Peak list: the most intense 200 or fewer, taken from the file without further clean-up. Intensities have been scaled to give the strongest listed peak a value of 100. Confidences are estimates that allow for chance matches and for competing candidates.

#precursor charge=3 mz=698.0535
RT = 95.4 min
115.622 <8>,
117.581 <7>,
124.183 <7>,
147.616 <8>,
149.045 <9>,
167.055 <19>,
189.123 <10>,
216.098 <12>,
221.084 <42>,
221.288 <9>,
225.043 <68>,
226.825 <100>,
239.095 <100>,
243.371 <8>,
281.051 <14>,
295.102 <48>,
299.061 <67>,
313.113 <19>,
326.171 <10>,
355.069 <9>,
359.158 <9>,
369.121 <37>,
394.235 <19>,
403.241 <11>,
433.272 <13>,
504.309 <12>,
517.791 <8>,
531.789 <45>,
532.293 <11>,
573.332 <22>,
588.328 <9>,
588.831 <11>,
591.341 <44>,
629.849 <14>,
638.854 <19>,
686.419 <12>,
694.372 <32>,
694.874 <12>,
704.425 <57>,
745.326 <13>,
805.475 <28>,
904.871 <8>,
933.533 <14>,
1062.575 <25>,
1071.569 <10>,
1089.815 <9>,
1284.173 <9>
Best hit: (tmtpro)-QASITQELTEIVSGAAAV (fairly confident)
Chemical formula: C84[13C]7H155N21[15N]2O32
Calculated mass: 2091.1384 Da
Precursor mass error: +0.1 ppm
Share of listed intensity explained: 24%
Cleavages seen: 8 of 17
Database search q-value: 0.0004
Neutral mass: 2091.139 Da
Residues whose order the peaks leave open: L8-A16, A17-V18
Fragment assignments:
y2	189.12
b1	433.27
b2	504.31
b3	591.34
b4	704.43
b5	805.48
b6	933.53
b7	1062.58
b3-H2O	573.33
b4-H2O	686.42
internal SGA	216.10
internal TQE	359.16

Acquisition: For digestion, trypsin was used. Instrument | Orbitrap Fusion Lumos.